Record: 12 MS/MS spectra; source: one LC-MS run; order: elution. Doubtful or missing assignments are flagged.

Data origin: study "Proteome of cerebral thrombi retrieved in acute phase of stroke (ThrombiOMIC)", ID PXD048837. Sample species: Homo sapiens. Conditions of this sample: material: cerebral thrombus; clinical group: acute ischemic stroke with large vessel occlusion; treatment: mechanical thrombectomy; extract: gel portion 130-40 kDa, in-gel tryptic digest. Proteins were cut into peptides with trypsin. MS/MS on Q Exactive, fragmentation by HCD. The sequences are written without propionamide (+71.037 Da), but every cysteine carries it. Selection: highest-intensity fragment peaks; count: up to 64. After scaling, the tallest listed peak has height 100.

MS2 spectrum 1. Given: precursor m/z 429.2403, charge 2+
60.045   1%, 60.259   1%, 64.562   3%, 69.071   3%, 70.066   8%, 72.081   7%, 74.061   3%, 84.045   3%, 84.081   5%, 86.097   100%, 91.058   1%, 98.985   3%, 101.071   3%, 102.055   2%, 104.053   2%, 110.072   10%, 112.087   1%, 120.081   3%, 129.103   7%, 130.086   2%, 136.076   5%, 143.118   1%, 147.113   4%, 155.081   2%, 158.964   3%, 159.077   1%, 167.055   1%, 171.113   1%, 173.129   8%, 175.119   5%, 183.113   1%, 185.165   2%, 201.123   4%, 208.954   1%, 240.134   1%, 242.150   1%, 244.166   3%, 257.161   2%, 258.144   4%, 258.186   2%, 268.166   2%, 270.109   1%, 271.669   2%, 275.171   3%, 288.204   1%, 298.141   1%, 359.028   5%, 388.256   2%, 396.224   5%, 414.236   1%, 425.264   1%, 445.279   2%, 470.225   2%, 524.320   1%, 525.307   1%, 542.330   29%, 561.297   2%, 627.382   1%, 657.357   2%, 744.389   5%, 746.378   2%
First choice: ISDPGLQK
ID confidence: 99%
Chemical formula: C37H64N10O13; Error: +0.7 ppm; Backbone bonds with an ion: 7 of 7; Source protein: Vinculin (VCL, P18206)
Ions assigned: 60.05 is Imm-S; 70.07 is Imm-P; 84.05 is Imm-Q-NH3; 84.08 is Imm-K-NH3; 86.10 is Imm-L/I; 101.07 is Imm-Q; 129.10 is y1-H2O; 130.09 is y1-NH3; 143.12 is int GL-CO; 147.11 is y1; 155.08 is int PG; 171.11 is int GL; 173.13 is a2; 183.11 is b2-H2O; 201.12 is b2; 242.15 is int LQ; 257.16 is y2-H2O; 258.14 is y2-NH3; 268.17 is int PGL; 270.11 is int DPG; 271.67 is y5^2; 275.17 is y2; 298.14 is b3-H2O; 388.26 is y3; 396.22 is int PGLQ; 445.28 is y4; 470.23 is b5; 525.31 is y5-NH3; 542.33 is y5; 657.36 is y6; 744.39 is y7

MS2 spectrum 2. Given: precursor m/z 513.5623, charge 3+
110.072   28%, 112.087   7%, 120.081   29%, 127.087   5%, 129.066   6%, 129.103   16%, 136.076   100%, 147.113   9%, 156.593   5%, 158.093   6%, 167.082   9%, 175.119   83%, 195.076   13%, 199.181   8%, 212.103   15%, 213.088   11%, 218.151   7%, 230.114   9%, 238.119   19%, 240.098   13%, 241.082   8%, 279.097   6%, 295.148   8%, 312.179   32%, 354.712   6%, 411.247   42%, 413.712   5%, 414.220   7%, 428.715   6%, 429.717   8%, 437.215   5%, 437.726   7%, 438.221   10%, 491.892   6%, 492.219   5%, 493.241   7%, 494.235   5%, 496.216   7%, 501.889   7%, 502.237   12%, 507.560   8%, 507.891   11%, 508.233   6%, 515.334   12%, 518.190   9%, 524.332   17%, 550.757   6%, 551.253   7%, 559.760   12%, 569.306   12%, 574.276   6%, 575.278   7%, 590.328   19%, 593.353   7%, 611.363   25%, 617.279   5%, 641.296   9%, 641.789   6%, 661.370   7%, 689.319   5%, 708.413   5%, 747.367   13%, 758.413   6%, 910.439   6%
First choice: QEYDEAGPSIVHR and a potassium ion in place of a proton (+37.956 Da), position not fixed by the fragments
ID confidence: 90%
Ions assigned: 110.07 is Imm-H; 112.09 is Imm-R-NH3; 129.07 is int AG; 136.08 is Imm-Y; 156.59 is y2^2; 158.09 is y1-NH3; 175.12 is y1; 230.11 is a2; 240.10 is b2-H2O; 241.08 is b2-NH3; 279.10 is int YD; 312.18 is y2; 354.71 is y6^2; 411.25 is y3; 493.24 is y9-H2O^2; 502.24 is y9^2; 507.56 is precursor-H2O^3; 507.89 is precursor-H2O^3 iso1; 518.19 is b4-H2O; 524.33 is y4; 559.76 is y10^2; 593.35 is y5-H2O; 611.36 is y5; 708.41 is y6

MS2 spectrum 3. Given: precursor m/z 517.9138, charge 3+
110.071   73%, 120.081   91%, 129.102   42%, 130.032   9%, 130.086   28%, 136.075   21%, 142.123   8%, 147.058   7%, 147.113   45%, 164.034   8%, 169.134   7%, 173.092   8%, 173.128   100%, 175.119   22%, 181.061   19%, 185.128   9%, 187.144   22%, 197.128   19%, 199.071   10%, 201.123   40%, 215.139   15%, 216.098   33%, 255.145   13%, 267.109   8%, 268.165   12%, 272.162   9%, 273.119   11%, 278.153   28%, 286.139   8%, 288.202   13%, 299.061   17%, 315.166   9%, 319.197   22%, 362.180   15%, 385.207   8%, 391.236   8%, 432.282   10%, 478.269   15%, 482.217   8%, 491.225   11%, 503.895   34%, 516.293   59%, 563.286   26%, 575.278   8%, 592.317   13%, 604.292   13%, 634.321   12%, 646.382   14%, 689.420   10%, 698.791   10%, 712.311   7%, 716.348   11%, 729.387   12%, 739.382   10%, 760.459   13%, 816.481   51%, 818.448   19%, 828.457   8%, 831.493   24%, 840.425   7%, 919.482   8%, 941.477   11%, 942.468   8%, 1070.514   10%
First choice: CGIHETTFNSIMK
ID confidence: 99%
Chemical formula: C66H106N18O21S2; Error: -1.7 ppm; Backbone bonds with an ion: 10 of 12
Ions assigned: 110.07 is Imm-H; 120.08 is Imm-F; 129.10 is y1-H2O; 130.09 is y1-NH3; 147.06 is a1; 147.11 is y1; 278.15 is y2; 315.17 is int NSI; 391.24 is y3; 478.27 is y4; 482.22 is b4; 575.28 is y5-NH3; 592.32 is y5; 604.29 is y10^2; 712.31 is b6; 739.38 is y6; 840.43 is y7; 941.48 is y8; 1070.51 is y9

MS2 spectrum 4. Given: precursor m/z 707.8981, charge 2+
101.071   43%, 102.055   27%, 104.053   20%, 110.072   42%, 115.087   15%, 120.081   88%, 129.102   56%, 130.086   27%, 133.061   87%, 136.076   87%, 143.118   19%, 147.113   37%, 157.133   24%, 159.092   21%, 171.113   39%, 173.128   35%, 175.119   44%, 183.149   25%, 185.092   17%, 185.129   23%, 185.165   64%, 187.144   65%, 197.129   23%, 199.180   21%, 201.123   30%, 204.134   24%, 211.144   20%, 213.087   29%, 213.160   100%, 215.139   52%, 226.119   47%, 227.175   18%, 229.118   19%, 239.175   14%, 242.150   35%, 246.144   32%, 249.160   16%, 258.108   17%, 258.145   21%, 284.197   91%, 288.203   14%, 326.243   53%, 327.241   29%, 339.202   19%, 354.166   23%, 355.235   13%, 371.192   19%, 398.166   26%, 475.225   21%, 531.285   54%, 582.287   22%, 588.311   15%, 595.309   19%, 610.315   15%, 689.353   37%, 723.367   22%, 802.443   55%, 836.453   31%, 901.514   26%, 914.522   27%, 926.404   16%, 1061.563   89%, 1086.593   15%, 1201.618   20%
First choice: VLLLGSQQAGTTLN
ID confidence: 60%
Could also be: another sequence or form [40%]
Ions assigned: 101.07 is Imm-Q; 133.06 is y1; 185.17 is a2; 213.16 is b2; 229.12 is y2-NH3; 246.14 is y2; 326.24 is b3

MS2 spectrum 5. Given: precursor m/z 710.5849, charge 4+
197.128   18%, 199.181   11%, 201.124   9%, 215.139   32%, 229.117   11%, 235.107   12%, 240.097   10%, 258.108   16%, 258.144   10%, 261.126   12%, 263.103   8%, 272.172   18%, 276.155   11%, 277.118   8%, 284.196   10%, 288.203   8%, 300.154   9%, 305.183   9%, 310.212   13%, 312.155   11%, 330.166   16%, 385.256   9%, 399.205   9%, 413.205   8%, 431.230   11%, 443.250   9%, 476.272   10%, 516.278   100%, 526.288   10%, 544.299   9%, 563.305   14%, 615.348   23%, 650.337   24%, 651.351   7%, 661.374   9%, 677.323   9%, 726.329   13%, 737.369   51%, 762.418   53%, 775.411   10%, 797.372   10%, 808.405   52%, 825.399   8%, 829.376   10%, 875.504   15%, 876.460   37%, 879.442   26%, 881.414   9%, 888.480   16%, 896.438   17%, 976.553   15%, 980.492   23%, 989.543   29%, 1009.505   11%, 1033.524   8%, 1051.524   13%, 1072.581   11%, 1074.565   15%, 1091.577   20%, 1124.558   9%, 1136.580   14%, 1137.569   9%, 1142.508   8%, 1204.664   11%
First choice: EKLCYVALDFEQEM(+15.99)ATAASSSSLEK via the M+2 peak
ID confidence: 70%
Could also be: EKLCYVALDFEQ(+0.98)EM(+15.99)ATAASSSSLEK via the M+1 peak [20%]
Ions assigned (first sequence): 258.14 is b2; 276.16 is y2; 284.20 is int VAL; 300.15 is int ALD; 312.16 is int SLE-H2O; 330.17 is int SLE; 476.27 is y4; 563.31 is y5; 650.34 is y6; 737.37 is y7; 808.41 is y8; 879.44 is y9; 980.49 is y10; 1033.52 is y11-H2O; 1051.52 is y11

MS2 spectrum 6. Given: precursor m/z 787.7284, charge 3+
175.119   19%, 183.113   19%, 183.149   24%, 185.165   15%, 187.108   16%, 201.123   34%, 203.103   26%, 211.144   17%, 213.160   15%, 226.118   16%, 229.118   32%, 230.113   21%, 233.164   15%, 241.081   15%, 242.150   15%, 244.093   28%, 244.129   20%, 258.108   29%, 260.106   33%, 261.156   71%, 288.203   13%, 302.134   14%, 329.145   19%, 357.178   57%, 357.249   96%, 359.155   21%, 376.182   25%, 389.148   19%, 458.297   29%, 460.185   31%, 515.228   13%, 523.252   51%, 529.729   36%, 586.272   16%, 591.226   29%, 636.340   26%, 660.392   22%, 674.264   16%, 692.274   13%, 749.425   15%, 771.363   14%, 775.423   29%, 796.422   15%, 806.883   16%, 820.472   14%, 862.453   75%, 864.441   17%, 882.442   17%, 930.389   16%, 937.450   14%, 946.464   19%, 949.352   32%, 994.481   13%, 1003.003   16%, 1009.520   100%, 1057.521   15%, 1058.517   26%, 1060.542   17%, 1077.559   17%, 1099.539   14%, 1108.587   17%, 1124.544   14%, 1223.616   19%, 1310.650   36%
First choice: no reliable match

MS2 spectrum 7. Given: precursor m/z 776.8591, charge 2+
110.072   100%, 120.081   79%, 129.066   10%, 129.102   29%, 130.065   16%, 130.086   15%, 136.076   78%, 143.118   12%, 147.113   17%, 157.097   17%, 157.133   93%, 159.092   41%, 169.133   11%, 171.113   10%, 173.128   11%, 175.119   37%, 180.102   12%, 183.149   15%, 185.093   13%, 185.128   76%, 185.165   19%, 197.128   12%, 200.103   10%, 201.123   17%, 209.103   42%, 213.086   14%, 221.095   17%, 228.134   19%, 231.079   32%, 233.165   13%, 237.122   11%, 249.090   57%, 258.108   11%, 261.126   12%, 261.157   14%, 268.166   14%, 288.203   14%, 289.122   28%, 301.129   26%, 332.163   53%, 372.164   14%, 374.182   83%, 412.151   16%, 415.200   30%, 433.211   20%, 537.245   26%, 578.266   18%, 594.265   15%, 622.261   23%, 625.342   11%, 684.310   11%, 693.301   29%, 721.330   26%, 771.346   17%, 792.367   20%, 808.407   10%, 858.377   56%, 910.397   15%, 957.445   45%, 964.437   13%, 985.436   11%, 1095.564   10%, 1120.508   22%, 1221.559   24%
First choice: AIM(+15.99)TYVSSFYHAF
ID confidence: 99%
Chemical formula: C74H101N15O20S; Error: -2.0 ppm; Backbone bonds with an ion: 10 of 12
Ions assigned: 110.07 is Imm-H; 120.08 is Imm-F; 136.08 is Imm-Y; 157.13 is a2; 185.13 is b2; 209.10 is int HA; 221.10 is int M(+15.99)T-CO; 231.08 is int M(+15.99)T-H2O; 237.12 is y2; 249.09 is int M(+15.99)T; 261.13 is int IM(+15.99); 268.17 is b3-CH4SO; 301.13 is int YH; 332.16 is b3; 372.16 is int YHA; 374.18 is y3; 412.15 is int M(+15.99)TY; 415.20 is b4-H2O; 433.21 is b4; 537.25 is y4; 578.27 is b5-H2O; 684.31 is y5; 771.35 is y6; 858.38 is y7; 957.45 is y8; 1120.51 is y9; 1221.56 is y10

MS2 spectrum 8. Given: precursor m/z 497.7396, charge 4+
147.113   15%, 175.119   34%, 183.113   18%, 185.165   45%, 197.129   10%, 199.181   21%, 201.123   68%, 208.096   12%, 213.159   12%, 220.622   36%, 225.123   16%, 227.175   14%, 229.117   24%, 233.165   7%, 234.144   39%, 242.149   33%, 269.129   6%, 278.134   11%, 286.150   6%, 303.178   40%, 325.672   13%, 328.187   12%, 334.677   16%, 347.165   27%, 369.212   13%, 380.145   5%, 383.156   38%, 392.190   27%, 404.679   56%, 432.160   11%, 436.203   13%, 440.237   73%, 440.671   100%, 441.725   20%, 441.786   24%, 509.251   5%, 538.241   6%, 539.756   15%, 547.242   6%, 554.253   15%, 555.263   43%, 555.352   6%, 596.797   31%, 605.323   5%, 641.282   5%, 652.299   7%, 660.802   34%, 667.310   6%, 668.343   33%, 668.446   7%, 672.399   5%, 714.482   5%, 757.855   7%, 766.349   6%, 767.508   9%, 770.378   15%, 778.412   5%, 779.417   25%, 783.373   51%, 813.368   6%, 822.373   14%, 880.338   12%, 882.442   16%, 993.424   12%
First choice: LQQELDDLLVDLDHQR and a calcium ion in place of two protons (+37.947 Da), position not fixed by the fragments
ID confidence: 90%
Source protein: Myosin-9 (MYH9, P35579)
Ions assigned: 175.12 is y1; 220.62 is y3^2; 225.12 is b2-NH3; 242.15 is b2; 269.13 is y4-H2O^2; 278.13 is y4^2; 286.15 is y2-NH3; 303.18 is y2; 325.67 is y5-H2O^2; 328.19 is int LVD; 334.68 is y5^2; 392.19 is y6^2; 440.24 is y3; 441.73 is y7^2; 538.24 is y4-NH3; 555.26 is y4; 668.34 is y5; 766.35 is y6-NH3; 783.37 is y6; 880.34 is b7; 882.44 is y7; 993.42 is b8

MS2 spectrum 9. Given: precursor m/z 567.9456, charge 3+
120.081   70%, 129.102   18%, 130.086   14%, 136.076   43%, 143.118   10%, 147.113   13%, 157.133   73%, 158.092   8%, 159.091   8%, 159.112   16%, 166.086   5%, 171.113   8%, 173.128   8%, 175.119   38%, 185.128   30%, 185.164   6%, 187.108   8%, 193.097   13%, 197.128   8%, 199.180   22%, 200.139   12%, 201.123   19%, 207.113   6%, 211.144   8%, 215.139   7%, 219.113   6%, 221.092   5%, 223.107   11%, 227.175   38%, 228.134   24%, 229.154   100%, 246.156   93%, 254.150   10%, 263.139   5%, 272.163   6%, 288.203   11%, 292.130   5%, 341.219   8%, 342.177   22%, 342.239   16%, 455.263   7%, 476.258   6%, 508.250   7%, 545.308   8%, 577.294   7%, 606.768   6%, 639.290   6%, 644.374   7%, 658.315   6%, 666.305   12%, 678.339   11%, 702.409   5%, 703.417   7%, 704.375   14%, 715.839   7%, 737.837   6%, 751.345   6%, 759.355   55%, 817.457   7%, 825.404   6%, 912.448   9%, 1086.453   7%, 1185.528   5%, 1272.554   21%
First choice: ALSVAELTQQMFDAR and a sodium ion in place of a proton (+21.982 Da), position not fixed by the fragments
ID confidence: 90%
Source protein: Tubulin beta-1 chain (TUBB1, Q9H4B7)
Ions assigned: 120.08 is Imm-F; 157.13 is a2; 158.09 is y1-NH3; 175.12 is y1; 185.13 is b2; 246.16 is y2; 254.15 is b3-H2O; 272.16 is b3; 508.25 is y4; 639.29 is y5; 666.31 is y11^2; 715.84 is y12^2; 759.36 is y13^2

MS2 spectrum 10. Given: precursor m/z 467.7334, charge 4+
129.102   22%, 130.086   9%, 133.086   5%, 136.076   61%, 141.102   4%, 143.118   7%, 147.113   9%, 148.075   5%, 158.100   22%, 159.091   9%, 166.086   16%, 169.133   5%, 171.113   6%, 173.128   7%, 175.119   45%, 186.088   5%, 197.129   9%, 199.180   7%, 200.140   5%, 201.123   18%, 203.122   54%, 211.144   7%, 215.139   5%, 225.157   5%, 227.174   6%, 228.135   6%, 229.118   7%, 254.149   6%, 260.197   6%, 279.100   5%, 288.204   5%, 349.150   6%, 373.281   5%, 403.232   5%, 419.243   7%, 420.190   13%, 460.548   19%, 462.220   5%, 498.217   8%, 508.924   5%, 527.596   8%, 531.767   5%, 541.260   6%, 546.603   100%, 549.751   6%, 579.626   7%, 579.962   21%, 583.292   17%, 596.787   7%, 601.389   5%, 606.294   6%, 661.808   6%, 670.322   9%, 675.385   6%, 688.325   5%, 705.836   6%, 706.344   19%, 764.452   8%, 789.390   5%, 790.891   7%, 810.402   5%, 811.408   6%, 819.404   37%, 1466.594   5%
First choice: MVGGIAQIIAAQEEMLR with a calcium ion in place of two protons (+37.947 Da) (unlocalised)
ID confidence: 90%
Source protein: Talin-1 (TLN1, Q9Y490)
Ions assigned: 175.12 is y1; 203.12 is a2; 228.14 is int GGI; 288.20 is y2; 419.24 is y3; 549.75 is y9^2; 606.29 is y10^2; 661.81 is y11-NH3^2; 670.32 is y11^2; 705.84 is y12^2; 790.89 is y14^2; 810.40 is y15-H2O^2; 819.40 is y15^2

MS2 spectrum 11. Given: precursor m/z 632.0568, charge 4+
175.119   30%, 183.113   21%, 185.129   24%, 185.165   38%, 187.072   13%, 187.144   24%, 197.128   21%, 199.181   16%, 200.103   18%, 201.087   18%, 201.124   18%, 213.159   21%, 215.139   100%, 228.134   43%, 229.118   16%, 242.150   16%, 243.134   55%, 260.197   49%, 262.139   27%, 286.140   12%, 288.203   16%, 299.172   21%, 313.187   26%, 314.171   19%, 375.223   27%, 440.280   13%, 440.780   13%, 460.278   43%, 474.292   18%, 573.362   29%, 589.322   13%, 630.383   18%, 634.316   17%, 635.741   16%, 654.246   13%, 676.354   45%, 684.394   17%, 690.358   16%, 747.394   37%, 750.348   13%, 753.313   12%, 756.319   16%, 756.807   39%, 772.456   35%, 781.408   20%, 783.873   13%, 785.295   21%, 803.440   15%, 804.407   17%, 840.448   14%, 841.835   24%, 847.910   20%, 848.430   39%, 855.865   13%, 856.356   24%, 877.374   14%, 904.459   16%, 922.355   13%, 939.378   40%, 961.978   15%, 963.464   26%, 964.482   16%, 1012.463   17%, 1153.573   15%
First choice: LEGDSTDLSDQIAELQAQIAELK, carrying a potassium ion in place of a proton (+37.956 Da) at an undetermined site
ID confidence: 40%
Could also be: another sequence or form [60%]
Ions assigned: 215.14 is a2; 243.13 is b2; 260.20 is y2; 313.19 is int QIA; 314.17 is int IAE; 460.28 is y4; 573.36 is y5; 684.39 is y6-NH3; 772.46 is y7; 804.41 is y14^2; 904.46 is y16^2; 961.98 is y17^2

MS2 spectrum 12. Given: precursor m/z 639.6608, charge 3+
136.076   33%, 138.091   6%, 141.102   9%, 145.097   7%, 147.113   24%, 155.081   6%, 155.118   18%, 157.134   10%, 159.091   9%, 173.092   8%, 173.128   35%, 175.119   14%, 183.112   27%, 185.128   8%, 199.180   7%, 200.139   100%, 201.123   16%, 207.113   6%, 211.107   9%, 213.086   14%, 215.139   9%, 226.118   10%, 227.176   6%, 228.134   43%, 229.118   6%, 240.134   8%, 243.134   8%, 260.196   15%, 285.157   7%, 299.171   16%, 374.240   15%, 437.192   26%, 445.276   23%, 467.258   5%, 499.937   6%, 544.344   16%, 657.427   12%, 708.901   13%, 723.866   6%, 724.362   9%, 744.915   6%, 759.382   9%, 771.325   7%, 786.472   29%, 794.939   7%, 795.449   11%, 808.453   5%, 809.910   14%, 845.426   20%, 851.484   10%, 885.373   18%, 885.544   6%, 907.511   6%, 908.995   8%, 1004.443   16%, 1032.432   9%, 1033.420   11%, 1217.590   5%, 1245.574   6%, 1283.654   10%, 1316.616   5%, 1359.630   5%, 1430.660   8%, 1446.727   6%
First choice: unidentified